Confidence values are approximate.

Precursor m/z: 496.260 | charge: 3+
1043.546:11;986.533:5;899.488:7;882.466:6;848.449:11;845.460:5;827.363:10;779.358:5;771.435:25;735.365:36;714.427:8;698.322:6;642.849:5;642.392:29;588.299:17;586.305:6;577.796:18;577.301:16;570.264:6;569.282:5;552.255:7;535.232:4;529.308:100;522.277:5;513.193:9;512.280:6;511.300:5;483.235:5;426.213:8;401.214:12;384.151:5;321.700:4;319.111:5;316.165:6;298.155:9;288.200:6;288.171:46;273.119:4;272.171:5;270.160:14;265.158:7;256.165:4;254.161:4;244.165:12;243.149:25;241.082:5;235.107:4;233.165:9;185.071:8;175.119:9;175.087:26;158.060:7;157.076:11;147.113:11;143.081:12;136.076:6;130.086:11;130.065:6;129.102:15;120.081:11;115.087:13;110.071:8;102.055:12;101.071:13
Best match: W[+15.9949]LQGSQELPREK
Posterior probability: 90%
Modified residues: oxidation on W1; Molecular formula: C65H103N19O21; Theoretical neutral mass: 1485.7576 Da; Share of listed intensity explained: 59%; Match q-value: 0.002; Residues the ladder does not order: P9-E11
Matched peaks:
| m/z | ion |
|---|---|
| 147.113 | y1 |
| 529.308 | y4 |
| 265.158 | y4^2+ |
| 642.392 | y5 |
| 321.700 | y5^2+ |
| 771.435 | y6 |
| 899.488 | y7 |
| 986.533 | y8 |
| 1043.546 | y9 |
| 522.277 | y9^2+ |
| 586.305 | y10^2+ |
| 642.849 | y11^2+ |
| 316.165 | b2 |
| 129.102 | y1-18 |
| 130.086 | y1-17 |
| 511.300 | y4-18 |
| 512.280 | y4-17 |
| 882.466 | y7-17 |
| 577.301 | y10-18^2+ |
| 577.796 | y10-17^2+ |
| 298.155 | b2-18 |
| 426.213 | b3-18 |
| 483.235 | b4-18 |
| 570.264 | b5-18 |
| 698.322 | b6-18 |
| 827.363 | b7-18 |
| 175.087 | a1 |
| 288.171 | a2 |
| 254.161 | internal PR |
| 273.119 | internal QGS |
| 101.071 | immonium Q |
| 102.055 | immonium E |

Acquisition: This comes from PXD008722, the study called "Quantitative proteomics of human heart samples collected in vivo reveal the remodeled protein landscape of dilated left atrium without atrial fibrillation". The sample was sourced from Homo sapiens. Sample conditions: material: right atrium biopsy; clinical group: mitral valve regurgitation; fraction: 6. enzyme=trypsin. Peptides were fragmented with HCD and the spectra were recorded on Q Exactive.